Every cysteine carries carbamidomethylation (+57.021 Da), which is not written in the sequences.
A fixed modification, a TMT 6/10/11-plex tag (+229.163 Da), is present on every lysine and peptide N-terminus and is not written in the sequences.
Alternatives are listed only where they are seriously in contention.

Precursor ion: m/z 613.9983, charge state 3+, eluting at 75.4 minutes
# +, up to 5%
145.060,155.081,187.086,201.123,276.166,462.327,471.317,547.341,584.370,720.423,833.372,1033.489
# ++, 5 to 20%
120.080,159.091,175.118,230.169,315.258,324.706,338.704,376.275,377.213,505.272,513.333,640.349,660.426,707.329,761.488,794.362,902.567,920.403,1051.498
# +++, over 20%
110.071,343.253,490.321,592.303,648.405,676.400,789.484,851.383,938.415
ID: IFWLLSGSDSQTTR - 99%
Elemental formula: C80[13C]4H131N20[15N]O25 | Calculated mass: 1838.9730 Da | Error: +0.1 ppm | Bonds covered: 13 of 13 | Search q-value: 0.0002 | Protein match: Threonine synthase-like 2 (Thnsl2, Q80W22) | Protein positions: 325-338 | Organism: Mus musculus | Measured neutral mass: 1838.973 Da | Order not fixed by the main ion series: none
Identified fragments: 120.080 is imm. F, 145.060 is internal SG, 159.091 is imm. W, 175.118 is y(1), 201.123 is internal LS, 230.169 is cleaved tag, 276.166 is y(2), 315.258 is a(1), 343.253 is b(1), 377.213 is y(3), 462.327 is a(2), 490.321 is b(2), 505.272 is y(4), 592.303 is y(5), 648.405 is a(3), 676.400 is b(3), 707.329 is y(6), 761.488 is a(4), 789.484 is b(4), 794.362 is y(7), 833.372 is y(8)-H2O, 851.383 is y(8), 902.567 is b(5), 920.403 is y(9)-H2O, 938.415 is y(9), 1033.489 is y(10)-H2O, 1051.498 is y(10)

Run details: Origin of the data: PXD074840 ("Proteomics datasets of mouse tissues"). The biological material was derived from Mus musculus. Experimental condition: strain: C57BL/6N; sex: male and female mixed in TMT set. Enzyme: trypsin. MS/MS on Orbitrap Exploris 240, fragmentation by HCD.